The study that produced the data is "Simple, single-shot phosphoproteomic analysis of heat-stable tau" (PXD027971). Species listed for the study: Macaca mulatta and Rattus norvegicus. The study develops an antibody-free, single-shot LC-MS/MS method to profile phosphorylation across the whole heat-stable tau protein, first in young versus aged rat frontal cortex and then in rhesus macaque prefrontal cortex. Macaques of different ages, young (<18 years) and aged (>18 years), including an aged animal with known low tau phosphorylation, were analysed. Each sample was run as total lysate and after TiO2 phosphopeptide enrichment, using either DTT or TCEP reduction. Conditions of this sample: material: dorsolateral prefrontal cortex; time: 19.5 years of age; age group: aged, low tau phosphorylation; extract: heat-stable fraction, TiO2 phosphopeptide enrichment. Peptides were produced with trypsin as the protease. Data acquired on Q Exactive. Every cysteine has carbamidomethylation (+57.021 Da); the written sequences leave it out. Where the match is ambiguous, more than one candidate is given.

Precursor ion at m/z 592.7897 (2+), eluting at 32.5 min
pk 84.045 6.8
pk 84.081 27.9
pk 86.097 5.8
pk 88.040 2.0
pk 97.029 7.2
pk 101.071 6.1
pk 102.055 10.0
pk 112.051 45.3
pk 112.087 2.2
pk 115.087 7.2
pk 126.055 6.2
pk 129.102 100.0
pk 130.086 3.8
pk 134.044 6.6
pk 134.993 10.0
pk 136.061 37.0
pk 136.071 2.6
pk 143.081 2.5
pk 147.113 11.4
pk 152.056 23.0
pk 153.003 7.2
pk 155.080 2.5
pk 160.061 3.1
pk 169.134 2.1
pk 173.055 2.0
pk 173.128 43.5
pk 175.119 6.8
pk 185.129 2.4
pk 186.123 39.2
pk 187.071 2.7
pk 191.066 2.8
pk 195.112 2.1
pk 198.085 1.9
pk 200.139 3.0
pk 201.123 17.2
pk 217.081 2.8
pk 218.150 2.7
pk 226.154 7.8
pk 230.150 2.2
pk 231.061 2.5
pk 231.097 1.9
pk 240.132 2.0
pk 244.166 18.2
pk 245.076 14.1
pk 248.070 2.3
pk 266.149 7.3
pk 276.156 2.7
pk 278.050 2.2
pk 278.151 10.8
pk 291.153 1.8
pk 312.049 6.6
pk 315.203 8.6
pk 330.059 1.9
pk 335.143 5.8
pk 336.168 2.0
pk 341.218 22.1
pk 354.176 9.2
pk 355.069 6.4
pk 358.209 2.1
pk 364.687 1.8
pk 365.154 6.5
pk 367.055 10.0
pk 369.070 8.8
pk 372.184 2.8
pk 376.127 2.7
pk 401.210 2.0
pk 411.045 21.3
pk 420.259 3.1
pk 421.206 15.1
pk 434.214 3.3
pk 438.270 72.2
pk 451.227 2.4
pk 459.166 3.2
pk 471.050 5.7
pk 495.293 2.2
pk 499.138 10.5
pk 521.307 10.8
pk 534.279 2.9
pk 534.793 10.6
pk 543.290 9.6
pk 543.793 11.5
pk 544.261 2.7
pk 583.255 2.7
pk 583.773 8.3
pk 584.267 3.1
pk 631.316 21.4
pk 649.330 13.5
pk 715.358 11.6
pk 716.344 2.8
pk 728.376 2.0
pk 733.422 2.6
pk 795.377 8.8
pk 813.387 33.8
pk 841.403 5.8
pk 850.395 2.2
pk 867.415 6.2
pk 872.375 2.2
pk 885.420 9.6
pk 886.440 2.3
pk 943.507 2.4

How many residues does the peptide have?
11 residues long.

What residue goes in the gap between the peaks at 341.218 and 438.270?
gap=97.052; residue=proline (P); residue mass=97.053

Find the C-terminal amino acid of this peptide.
Lysine (K).

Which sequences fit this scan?
EGGKPPT(+79.97)PPPK (almost certain, 99%)

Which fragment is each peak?
147.113 [y(1)]; 244.166 [y(2)]; 341.218 [y(3)]; 438.270 [y(4)]; 716.344 [y(6)]; 813.387 [y(7)]; 187.071 [b(2)]; 372.184 [b(4)]; 129.102 [y(1)-H2O]; 130.086 [y(1)-NH3]; 226.154 [y(2)-H2O]; 420.259 [y(4)-H2O]; 521.307 [y(5)-H3PO4]; 795.377 [y(7)-H2O]; 358.209 [y(7)-H3PO4++]; 354.176 [b(4)-H2O]; 451.227 [b(5)-H2O]; 649.330 [b(7)-H3PO4]; 365.154 [b(7)-H2O++]; 102.055 [a(1)]; 543.793 [prec-H3PO4++]; 583.773 [prec-H2O++]; 584.267 [prec-NH3++]; 376.127 [int. PPT(+79.97)]; 84.045 [imm. E-H2O]; 84.081 [imm. K-NH3]

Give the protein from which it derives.
Pleckstrin-like proteiny domain-containing family O member 2 (EGK_17587, G7MXT8, Macaca mulatta), residues 302 to 312 (not unique: other genes encoding it, 1).

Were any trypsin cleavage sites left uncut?
The peptide contains none.

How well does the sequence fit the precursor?
The calculated m/z is 592.7892, so the error is +0.8 ppm.

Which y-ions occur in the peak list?
y1, y2, y3, y4, y6 and y7.